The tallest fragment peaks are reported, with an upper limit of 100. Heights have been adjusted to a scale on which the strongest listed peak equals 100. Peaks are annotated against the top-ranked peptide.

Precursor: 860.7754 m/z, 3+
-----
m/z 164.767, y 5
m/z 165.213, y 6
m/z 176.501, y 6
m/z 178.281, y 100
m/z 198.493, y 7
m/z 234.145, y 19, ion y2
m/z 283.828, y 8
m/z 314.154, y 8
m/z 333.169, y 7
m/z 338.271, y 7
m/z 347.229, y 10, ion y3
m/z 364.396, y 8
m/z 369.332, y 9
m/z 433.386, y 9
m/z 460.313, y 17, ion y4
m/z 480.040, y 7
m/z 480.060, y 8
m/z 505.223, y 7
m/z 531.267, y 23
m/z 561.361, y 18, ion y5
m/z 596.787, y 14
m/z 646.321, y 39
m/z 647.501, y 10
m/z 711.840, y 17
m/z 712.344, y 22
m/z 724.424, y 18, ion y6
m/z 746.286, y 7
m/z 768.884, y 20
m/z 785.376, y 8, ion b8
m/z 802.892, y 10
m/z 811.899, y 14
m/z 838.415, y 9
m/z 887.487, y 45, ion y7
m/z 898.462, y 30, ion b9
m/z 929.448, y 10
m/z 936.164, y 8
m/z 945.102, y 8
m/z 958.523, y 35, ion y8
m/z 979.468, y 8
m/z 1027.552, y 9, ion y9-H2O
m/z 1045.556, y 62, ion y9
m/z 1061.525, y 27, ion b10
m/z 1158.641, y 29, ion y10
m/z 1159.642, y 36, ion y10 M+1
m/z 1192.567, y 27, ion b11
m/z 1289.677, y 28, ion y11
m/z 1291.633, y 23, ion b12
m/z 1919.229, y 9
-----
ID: LAEQNGATLYMVMLSAYYTLLSK, 0.99
Chemical formula: C117H186N26O35S2
Calculated mass: 2579.3015 Da
Precursor error: +1.1 ppm
Intensity explained: 51%
Backbone bonds with an ion: 14 of 22
Organism: Bacillus subtilis
Neutral mass: 2579.304 Da
Stretches of unproven order: L1-T8, S22-K23

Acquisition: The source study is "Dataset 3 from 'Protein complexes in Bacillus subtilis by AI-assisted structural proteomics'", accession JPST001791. Derived from Bacillus subtilis subsp. subtilis str. 168. In-cell crosslinking mass spectrometry with the cleavable crosslinker DSSO was used to map protein-protein interactions in Bacillus subtilis. For this dataset the soluble proteome of crosslinked cells was separated by protein size exclusion chromatography into pools, each digested, with crosslinked peptides enriched and fractionated by cation exchange and peptide size exclusion chromatography before LC-MS; results were used to validate AlphaFold-Multimer models. Sample conditions: strain: 168; material: cells, soluble proteome; treatment: in-cell crosslinking with DSSO; extract: crosslinked peptides enriched by cation exchange and size exclusion chromatography. The peptides result from digestion with trypsin. The instrument in this experiment was Orbitrap Fusion Lumos.